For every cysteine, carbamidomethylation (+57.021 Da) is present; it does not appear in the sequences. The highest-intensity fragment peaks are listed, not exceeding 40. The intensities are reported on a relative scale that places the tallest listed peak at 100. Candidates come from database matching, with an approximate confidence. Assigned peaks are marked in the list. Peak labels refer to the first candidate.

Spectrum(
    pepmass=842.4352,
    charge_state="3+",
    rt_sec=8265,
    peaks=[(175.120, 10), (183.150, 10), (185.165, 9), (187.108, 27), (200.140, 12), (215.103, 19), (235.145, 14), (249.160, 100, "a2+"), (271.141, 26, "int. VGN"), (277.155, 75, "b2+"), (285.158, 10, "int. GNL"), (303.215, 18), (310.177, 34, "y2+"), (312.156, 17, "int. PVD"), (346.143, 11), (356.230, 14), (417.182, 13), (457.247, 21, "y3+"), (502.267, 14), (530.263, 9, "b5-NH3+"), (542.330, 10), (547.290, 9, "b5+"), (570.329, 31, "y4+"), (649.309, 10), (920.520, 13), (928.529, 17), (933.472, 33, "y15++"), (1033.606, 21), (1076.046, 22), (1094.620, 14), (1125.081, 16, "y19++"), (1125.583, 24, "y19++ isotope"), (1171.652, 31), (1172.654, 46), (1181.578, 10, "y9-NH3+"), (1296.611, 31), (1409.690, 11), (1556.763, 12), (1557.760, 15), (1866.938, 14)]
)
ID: IYVGNLPVDVQERDIEDLFYK
Conf.: very likely
Next best: nothing close

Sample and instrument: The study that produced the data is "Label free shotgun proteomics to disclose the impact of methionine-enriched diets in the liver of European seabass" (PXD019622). The sample material stems from Dicentrarchus labrax. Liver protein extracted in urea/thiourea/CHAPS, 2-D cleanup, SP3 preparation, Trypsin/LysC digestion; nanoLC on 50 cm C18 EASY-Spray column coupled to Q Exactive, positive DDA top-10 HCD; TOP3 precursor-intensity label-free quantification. Conditions of this sample: material: liver; time: 85 days of feeding. Proteins were subjected to digestion with trypsin. Tandem mass spectra were obtained on Q Exactive.